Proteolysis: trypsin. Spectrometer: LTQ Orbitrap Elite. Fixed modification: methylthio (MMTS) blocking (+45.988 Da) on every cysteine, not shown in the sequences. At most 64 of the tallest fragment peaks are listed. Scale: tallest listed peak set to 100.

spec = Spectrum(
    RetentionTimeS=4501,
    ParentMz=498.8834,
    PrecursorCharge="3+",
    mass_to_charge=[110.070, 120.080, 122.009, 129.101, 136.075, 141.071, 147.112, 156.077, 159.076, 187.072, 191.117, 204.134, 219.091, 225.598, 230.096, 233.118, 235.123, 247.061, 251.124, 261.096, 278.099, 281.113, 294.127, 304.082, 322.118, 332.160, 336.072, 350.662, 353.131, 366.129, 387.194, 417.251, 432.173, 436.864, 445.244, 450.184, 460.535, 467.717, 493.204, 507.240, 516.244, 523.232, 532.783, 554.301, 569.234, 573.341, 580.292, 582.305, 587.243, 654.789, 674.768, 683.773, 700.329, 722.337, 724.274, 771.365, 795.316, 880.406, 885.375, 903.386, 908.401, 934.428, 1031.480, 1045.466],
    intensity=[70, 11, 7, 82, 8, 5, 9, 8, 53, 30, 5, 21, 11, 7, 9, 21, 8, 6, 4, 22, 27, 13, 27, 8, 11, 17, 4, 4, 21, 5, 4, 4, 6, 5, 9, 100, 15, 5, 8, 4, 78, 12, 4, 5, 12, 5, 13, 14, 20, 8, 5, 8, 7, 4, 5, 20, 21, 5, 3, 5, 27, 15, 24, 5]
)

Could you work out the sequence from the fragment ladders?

Given a precursor m/z of 498.8834 and a charge of 3+, the neutral mass equals 1493.628 Da.

y ions, from the C-terminus, starting at water plus a proton (19.018):
y1 147.112: +128.094 = K
y2 204.134: +57.022 = G
y3 353.131: +148.997 = C(+45.99)
y4 450.184: +97.053 = P
y5 587.243: +137.059 = H
y6 700.329: +113.086 = L/I
y7 771.365: +71.036 = A
y8 934.428: +163.063 = Y
y9 1031.480: +97.052 = P
Interval from the last y ion to the full peptide (MH+): 463.16 = an unassigned stretch

Reading the b ions from the N-terminus, with a proton (1.007) as the start:
b ion 187.072: +186.065 = maybe W, or A + D, or E + G; order not shown
b ion 336.072: +149.000 = C(+45.99)
b ion 724.274: +388.202 = an unassigned stretch
b ion 795.316: +71.042 = A
b ion 908.401: +113.085 = L/I
b ion 1045.466: +137.065 = H

From b 336.072, y 1031.480 and the neutral mass: 128.09 = K

The steps fix [186.065 Da]CKPYALHPCGK, where a mass stands for residues that they leave open. Leu and Ile weigh the same, so both are written L.

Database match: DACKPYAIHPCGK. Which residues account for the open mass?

- DA: calculated 186.064, observed 186.065
Calculated mass 1493.629 Da; observed 1493.628 Da.

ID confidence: 99%
Peak assignments:
m/z 450.184: y_4
m/z 129.101: y_1-H2O
m/z 516.244: y_9^2
m/z 110.070: imm. H
m/z 159.076: a_2
m/z 187.072: b_2
m/z 278.099: int CK
m/z 294.127: y_5^2
m/z 908.401: b_8
m/z 1031.480: y_9
m/z 353.131: y_3
m/z 204.134: y_2
m/z 795.316: b_7
m/z 771.365: y_7
m/z 587.243: y_5
m/z 332.160: int PYA
m/z 934.428: y_8
m/z 582.305: int PYAIH
m/z 281.113: b_5^2
m/z 580.292: y_10^2
m/z 523.232: b_9^2
m/z 445.244: int PYAI
m/z 147.112: y_1
m/z 493.204: prec-NH3^3
m/z 654.789: y_11^2
m/z 136.075: imm. Y
m/z 225.598: y_4^2
m/z 700.329: y_6
m/z 432.173: y_4-H2O
m/z 724.274: b_6
m/z 436.864: y_11^3
m/z 467.717: y_8^2
m/z 880.406: a_8
m/z 1045.466: b_9
m/z 674.768: b_12^2
m/z 387.194: y_10^3
m/z 336.072: b_3
m/z 350.662: y_6^2